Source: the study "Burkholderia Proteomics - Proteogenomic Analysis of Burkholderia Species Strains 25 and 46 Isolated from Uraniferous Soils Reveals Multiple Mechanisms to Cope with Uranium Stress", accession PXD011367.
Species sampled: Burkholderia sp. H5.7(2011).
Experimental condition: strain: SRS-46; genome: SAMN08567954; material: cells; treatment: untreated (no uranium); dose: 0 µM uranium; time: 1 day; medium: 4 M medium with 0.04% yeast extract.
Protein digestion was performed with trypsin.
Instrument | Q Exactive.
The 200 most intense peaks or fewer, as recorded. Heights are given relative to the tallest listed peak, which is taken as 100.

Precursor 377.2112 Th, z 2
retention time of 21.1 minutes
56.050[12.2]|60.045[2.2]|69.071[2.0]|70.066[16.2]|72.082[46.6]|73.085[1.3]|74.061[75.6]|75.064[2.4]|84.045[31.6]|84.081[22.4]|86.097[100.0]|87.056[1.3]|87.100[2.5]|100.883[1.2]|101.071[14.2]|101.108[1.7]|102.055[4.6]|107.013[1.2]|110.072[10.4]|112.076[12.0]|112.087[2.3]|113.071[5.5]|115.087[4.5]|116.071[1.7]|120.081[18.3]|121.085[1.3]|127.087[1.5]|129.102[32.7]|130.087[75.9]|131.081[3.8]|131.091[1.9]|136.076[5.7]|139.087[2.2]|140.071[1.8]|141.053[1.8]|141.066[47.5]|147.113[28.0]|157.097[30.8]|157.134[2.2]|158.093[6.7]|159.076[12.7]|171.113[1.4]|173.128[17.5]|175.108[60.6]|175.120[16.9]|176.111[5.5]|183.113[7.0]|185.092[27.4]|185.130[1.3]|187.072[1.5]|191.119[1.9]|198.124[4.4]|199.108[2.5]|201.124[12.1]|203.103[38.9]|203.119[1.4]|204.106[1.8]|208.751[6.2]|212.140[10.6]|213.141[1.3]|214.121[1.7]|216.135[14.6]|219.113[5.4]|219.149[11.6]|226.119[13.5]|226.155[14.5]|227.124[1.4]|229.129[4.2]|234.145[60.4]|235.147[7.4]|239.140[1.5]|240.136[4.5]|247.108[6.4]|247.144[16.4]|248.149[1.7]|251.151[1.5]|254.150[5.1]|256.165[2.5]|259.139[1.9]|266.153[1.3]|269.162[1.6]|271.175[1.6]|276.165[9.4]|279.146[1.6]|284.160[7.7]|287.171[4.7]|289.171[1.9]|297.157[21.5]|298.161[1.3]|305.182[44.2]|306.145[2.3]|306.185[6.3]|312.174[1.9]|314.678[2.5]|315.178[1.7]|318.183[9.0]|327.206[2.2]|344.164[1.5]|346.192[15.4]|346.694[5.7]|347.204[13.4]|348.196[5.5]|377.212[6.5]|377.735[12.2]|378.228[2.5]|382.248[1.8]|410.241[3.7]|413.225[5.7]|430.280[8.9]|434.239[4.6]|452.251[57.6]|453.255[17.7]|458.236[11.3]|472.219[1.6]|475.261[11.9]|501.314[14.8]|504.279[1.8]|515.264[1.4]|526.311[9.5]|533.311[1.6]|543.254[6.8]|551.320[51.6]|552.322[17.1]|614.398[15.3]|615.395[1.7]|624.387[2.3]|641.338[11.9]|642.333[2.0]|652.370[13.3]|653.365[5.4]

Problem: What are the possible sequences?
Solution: TTVFASK (99%)

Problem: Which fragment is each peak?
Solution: 60.045: immonium S; 72.082: immonium V; 73.085: immonium V iso1; 74.061: a1+; 75.064: a1+ iso1; 84.081: immonium K-NH3; 101.108: immonium K; 120.081: immonium F; 121.085: immonium F iso1; 129.102: y1-H2O+; 130.087: y1-NH3+; 131.081: int AS-CO; 131.091: y1-NH3+ iso1; 141.066: int AS-H2O; 147.113: y1+; 159.076: int AS; 173.128: int TV-CO; 175.108: a2+; 176.111: a2+ iso1; 183.113: int TV-H2O; 185.092: b2-H2O+; 191.119: int FA-CO; 201.124: int TV; 203.103: b2+; 204.106: b2+ iso1; 216.135: y2-H2O+; 219.113: int FA; 219.149: int VF-CO; 234.145: y2+; 235.147: y2+ iso1; 247.144: int VF; 248.149: int VF iso1; 276.165: y5++; 284.160: b3-H2O+; 287.171: y3-H2O+; 305.182: y3+; 306.145: int FAS; 306.185: y3+ iso1; 318.183: int VFA; 377.212: parent++; 434.239: y4-H2O+; 452.251: y4+; 453.255: y4+ iso1; 533.311: y5-H2O+; 551.320: y5+; 552.322: y5+ iso1; 652.370: y6+

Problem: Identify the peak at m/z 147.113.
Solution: Assignment for m/z 147.113: y1+, i.e. the last residue (K), charge 1+.

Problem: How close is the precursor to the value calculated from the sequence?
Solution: Referenced to the computed m/z of 377.2107, the error is +1.3 ppm.

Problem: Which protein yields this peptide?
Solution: Glycerol kinase (glpK, A0A0J5XDW6, Burkholderia cepacia), residues 229 to 235; the same sequence is also encoded elsewhere (other genes: 1).

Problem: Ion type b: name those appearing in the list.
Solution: b2.